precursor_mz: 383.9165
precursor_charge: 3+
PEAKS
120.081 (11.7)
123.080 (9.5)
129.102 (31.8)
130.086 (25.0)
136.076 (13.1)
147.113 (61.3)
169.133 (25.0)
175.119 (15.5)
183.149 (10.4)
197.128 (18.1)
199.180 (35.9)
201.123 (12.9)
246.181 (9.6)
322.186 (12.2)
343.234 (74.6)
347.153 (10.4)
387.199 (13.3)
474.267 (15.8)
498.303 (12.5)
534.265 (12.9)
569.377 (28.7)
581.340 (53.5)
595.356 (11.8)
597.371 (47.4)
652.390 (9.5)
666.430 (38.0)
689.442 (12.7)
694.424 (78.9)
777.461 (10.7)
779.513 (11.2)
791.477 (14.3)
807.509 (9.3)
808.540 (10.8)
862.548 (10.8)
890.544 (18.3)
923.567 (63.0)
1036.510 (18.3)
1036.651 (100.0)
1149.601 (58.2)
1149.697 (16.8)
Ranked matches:
1. LLDRVPIPVK 99%
Molecular formula: C54H96N14O13
Monoisotopic mass: 1148.7281 Da
Mass error: -0.4 ppm
Intensity explained: 65%
Bonds covered: 9 of 9
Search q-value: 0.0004
Neutral mass: 1148.728 Da
Order not fixed by the main ion series: none
Interpreted peaks: {"y9": 1036.651, "b6": 694.424, "y3": 343.234, "y8": 923.567, "y1": 147.113, "b5": 597.371, "a6": 666.430, "a2": 199.180, "y1-H2O": 129.102, "a5": 569.377, "y1-NH3": 130.086, "int VP-CO": 169.133, "int VP": 197.128, "b4": 498.303, "a7": 779.513, "y7": 808.540, "y2": 246.181, "b7": 807.509}

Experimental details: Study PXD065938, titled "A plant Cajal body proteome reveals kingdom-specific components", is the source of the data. The biological material was derived from Nicotiana benthamiana. Conditions of this sample: material: leaf nuclear fractions and isolated Cajal bodies; extract: fluorescence-activated sorted nuclei and particles, crosslink reversed; method: label-free, Orbitrap Exploris 480, top20 HCD; pooled peak list. The digesting enzyme was trypsin. Note that fragments of known charge are reported as if singly charged.